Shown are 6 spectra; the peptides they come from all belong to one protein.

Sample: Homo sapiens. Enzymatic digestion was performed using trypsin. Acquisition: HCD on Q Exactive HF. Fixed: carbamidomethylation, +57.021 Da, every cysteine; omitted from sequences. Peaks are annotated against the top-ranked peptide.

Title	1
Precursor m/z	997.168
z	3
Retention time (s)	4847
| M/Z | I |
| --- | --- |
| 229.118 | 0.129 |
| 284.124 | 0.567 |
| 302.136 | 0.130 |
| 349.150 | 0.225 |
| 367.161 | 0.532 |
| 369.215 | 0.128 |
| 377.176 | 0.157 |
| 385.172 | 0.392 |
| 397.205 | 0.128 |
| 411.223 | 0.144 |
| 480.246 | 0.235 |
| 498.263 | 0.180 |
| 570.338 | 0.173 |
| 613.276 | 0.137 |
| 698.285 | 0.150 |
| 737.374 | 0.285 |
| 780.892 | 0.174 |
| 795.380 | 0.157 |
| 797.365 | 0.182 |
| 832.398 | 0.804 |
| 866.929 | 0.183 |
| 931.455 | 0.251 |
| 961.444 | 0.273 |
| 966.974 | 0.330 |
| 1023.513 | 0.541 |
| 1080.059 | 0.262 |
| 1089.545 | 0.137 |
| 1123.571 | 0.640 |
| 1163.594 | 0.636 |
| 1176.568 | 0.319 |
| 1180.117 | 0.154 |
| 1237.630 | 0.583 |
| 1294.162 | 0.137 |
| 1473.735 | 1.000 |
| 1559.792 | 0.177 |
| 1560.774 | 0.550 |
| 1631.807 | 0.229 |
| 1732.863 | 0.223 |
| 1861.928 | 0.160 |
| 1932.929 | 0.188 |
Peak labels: 229.118 internal ID, 284.124 b3-H2O, 302.136 b3, 377.176 y3, 385.172 b4-H2O, 498.263 b5-H2O, 613.276 b6-H2O, 737.374 y13^2+, 780.892 y14^2+, 832.398 y7, 866.929 y16^2+, 931.455 y17^2+, 961.444 y8, 966.974 y18^2+, 1023.513 y19^2+, 1080.059 y20^2+, 1089.545 y9, 1123.571 y21^2+, 1176.568 y10, 1180.117 y22^2+, 1237.630 y23^2+, 1294.162 y24^2+, 1473.735 y13, 1560.774 y14, 1631.807 y15, 1732.863 y16, 1861.928 y17, 1932.929 y18
Leading candidate: EATTIDLSILAETASPSLSKEPQMVSDR (confidence 99%)

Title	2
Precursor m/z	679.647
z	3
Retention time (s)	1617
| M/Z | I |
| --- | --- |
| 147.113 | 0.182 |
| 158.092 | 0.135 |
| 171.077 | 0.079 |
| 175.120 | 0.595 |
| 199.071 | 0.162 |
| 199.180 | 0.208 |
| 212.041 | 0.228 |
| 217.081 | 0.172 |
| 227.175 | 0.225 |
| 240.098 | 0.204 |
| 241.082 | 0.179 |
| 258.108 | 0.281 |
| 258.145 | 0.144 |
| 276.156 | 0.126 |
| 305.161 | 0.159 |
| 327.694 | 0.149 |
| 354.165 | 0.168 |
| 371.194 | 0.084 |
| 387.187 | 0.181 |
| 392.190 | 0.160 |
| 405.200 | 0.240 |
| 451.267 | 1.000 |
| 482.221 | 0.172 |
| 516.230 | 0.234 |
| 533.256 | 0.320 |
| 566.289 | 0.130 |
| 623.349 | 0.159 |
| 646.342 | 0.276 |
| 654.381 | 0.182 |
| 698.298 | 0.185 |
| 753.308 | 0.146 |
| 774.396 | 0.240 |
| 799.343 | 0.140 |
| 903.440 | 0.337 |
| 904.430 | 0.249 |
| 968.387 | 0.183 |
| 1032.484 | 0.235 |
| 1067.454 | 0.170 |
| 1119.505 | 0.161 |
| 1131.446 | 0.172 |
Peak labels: 147.113 y1, 199.071 internal ES-H2O, 217.081 internal ES, 240.098 b2-H2O, 241.082 b2-NH3, 258.108 b2, 258.145 y2-H2O, 276.156 y2, 354.165 b3-NH3, 371.194 b3, 387.187 y3-H2O, 405.200 y3, 482.221 b4-H2O, 516.230 y4-NH3, 533.256 y4, 646.342 y5, 698.298 b6-H2O, 774.396 y6, 799.343 b7-H2O, 903.440 y7, 1032.484 y8, 1119.505 y9
Leading candidate: QEIESETTSEEQIQEEK (confidence 90%)

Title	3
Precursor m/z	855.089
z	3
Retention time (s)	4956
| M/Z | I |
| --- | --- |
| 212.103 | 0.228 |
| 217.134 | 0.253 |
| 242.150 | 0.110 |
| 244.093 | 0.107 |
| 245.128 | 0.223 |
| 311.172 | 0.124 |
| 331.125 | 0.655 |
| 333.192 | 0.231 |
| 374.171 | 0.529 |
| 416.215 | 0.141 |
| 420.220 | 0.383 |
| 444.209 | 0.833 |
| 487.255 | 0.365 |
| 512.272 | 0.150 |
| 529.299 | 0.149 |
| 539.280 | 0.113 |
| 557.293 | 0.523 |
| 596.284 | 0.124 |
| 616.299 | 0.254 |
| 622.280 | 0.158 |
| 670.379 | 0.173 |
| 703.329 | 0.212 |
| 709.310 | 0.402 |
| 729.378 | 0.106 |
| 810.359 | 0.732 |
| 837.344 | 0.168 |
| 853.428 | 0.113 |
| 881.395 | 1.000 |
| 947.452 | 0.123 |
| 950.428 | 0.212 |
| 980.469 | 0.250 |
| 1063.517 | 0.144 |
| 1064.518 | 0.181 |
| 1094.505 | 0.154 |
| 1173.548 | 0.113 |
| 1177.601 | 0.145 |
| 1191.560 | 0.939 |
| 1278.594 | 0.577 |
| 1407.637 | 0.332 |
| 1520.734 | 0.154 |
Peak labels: 212.103 internal PN, 217.134 internal PF-CO, 242.150 internal QL, 244.093 internal DQ, 245.128 internal PF, 311.172 internal PNV, 331.125 b3, 333.192 y3, 374.171 internal PFE, 416.215 a4, 420.220 y4, 444.209 b4, 487.255 internal LPFE, 529.299 a5, 539.280 b5-H2O, 557.293 b5, 596.284 y12^2+, 616.299 internal PFELE, 622.280 y6, 670.379 b6, 703.329 internal PFELES, 709.310 y7, 810.359 y8, 881.395 y9, 947.452 y18^2+, 980.469 y10, 1094.505 y11, 1173.548 y12-H2O, 1191.560 y12, 1278.594 y13, 1407.637 y14
Leading candidate: SDQLILPFELESPNVATSSDSGTR (confidence 99%)

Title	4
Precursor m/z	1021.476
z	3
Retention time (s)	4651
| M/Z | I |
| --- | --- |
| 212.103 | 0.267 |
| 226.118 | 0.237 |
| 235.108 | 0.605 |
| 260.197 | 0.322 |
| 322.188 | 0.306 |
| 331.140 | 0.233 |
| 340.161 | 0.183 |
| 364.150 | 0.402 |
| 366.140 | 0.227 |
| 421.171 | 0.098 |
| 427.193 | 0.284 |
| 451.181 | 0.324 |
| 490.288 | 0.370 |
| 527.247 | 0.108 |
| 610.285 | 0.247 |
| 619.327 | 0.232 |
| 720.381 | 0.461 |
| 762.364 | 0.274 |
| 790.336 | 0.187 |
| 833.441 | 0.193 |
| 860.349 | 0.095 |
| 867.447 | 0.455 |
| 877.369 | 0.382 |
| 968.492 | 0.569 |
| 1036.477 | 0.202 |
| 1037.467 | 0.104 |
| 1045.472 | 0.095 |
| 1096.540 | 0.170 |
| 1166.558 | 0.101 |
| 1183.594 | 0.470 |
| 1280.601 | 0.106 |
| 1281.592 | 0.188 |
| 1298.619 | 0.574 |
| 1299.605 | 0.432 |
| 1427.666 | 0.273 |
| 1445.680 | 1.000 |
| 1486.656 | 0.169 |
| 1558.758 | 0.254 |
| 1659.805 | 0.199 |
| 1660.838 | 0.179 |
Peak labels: 226.118 internal PQ, 235.108 b2, 260.197 y2, 340.161 internal PQN, 364.150 b3, 427.193 internal SPQN, 451.181 b4, 490.288 y4, 527.247 internal PATEQ, 619.327 y5, 720.381 y6, 790.336 b7, 860.349 b8-NH3, 867.447 y7, 877.369 b8, 968.492 y8, 1036.477 y18-NH3^2+, 1045.472 b10, 1096.540 y9, 1166.558 y10-NH3, 1183.594 y10, 1280.601 y11-H2O, 1281.592 y11-NH3, 1298.619 y11, 1427.666 y12-H2O, 1445.680 y12, 1486.656 b14-H2O, 1558.758 y13, 1659.805 y14
Leading candidate: SFESPQNSPATEQTIFDSQTFTETELK (confidence 99%)

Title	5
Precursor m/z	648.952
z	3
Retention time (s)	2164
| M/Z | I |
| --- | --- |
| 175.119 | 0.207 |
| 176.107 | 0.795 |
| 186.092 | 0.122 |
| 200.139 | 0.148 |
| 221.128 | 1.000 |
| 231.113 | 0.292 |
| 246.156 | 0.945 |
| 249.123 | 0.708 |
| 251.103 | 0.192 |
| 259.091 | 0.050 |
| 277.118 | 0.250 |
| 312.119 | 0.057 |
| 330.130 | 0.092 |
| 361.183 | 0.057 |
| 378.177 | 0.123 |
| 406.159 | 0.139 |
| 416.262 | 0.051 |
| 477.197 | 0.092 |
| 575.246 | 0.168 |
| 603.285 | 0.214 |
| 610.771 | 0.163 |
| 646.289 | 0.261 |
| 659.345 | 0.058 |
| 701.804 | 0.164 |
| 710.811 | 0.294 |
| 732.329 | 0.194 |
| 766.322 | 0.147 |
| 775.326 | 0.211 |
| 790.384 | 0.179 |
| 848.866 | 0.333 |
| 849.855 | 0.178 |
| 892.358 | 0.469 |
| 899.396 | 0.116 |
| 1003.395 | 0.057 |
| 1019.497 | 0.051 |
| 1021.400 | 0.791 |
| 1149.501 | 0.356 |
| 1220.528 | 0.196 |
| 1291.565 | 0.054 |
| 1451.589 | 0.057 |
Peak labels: 175.119 y1, 200.139 internal AK, 221.128 a2, 231.113 b2-H2O, 246.156 y2, 249.123 b2, 259.091 internal EE, 277.118 internal FE, 312.119 internal EEA-H2O, 330.130 internal EEA, 361.183 y3, 378.177 b3-H2O, 406.159 internal FEE, 477.197 internal FEEA, 575.246 y9^2+, 603.285 y5, 610.771 y10^2+, 646.289 y11^2+, 701.804 y12-H2O^2+, 710.811 y12^2+, 732.329 y6, 766.322 y13-H2O^2+, 775.326 y13^2+, 848.866 y14^2+, 892.358 y7, 899.396 y15^2+, 1003.395 y8-H2O, 1021.400 y8, 1149.501 y9, 1220.528 y10, 1291.565 y11
Leading candidate: FTFEEAAKECENQDAR (confidence 99%)

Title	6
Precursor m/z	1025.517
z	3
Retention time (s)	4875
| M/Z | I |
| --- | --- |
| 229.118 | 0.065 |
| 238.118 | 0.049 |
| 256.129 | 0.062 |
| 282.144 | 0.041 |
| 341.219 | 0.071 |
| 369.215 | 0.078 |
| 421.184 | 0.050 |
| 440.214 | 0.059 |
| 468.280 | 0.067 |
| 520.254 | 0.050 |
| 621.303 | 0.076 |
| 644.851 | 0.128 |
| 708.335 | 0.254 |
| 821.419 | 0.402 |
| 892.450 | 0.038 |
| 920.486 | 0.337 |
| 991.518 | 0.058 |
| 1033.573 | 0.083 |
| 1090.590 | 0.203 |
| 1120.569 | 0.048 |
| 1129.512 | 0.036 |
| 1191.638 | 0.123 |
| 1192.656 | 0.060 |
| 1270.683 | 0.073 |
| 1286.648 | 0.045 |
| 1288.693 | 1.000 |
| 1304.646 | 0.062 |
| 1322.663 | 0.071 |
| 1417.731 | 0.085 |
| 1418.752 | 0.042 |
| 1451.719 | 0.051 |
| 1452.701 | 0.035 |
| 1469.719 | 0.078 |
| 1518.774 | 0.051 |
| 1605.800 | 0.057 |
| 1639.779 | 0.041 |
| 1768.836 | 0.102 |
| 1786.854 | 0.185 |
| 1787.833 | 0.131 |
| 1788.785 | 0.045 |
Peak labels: 229.118 b2, 238.118 internal PTG-H2O, 256.129 internal PTG, 282.144 b3-H2O, 369.215 internal PTGL, 421.184 y3, 440.214 b5-H2O, 468.280 internal PTGLV, 520.254 y4, 621.303 y5, 644.851 y12^2+, 708.335 y6, 821.419 y7, 892.450 b9, 920.486 y8, 991.518 b10, 1033.573 y9, 1090.590 y10, 1120.569 b11, 1191.638 y11, 1270.683 y12-H2O, 1288.693 y12, 1304.646 b13-H2O, 1322.663 b13, 1417.731 y13, 1451.719 b14-H2O, 1469.719 b14, 1518.774 y14, 1605.800 y15, 1639.779 b16-H2O, 1768.836 b17-H2O, 1786.854 b17
Leading candidate: EVAGTLSPHVETTFSTEPTGLVLSTVMDR (confidence 99%)

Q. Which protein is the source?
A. Versican core protein (VCAN, P13611).